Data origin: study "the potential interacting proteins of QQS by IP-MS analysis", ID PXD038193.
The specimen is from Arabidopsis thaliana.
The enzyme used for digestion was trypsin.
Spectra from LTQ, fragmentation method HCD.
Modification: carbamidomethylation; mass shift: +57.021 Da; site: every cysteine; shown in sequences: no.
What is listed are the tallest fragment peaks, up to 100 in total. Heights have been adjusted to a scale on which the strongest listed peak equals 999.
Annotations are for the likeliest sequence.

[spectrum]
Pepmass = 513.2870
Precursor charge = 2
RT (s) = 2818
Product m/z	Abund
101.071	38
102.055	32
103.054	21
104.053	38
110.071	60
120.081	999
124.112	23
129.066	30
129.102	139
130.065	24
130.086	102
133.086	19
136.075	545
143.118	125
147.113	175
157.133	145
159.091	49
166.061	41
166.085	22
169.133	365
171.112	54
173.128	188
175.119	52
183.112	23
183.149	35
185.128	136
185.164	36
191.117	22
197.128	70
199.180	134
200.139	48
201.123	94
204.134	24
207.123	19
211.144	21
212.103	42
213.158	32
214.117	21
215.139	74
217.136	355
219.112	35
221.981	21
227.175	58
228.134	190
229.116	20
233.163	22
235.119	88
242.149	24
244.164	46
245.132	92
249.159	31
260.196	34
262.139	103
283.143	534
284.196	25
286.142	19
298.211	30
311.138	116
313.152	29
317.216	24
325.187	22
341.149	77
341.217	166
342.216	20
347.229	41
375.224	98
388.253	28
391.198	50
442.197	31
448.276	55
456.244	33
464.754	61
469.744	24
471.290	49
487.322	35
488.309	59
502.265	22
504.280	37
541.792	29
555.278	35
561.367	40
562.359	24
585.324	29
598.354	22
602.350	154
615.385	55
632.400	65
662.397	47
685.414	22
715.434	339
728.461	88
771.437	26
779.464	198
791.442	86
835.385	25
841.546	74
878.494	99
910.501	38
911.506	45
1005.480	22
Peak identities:
- y1, 147.113
- y2, 262.139
- y3, 375.224
- y4, 488.309
- y5, 602.350
- y6, 715.434
- y7, 878.494
- b2, 311.138
- y1-H2O, 129.102
- y1-NH3, 130.086
- y5-NH3, 585.324
- a2, 283.143
- parent-H2O++, 504.280
- int LL-CO, 199.180
- int IN-CO, 200.139
- int LD-CO, 201.123
- int LL, 227.175
- int IN, 228.134
- int LD, 229.116
- int INL, 341.217
- int YIN, 391.198
- int NLLD, 456.244
- immonium F, 120.081
- immonium Y, 136.075
Leading candidate: FYINLLDK
Match confidence: medium
Could also be: FYLNLLDK, very low
Mass alone cannot separate the I and L versions.
Observed mass: 1024.559 Da
Probable co-eluting peptide: IMFALTSIK [z=2] - b2 245.132, y2 260.196, y3 347.229, y4 448.276, y6 632.400, y7 779.464, y8 910.501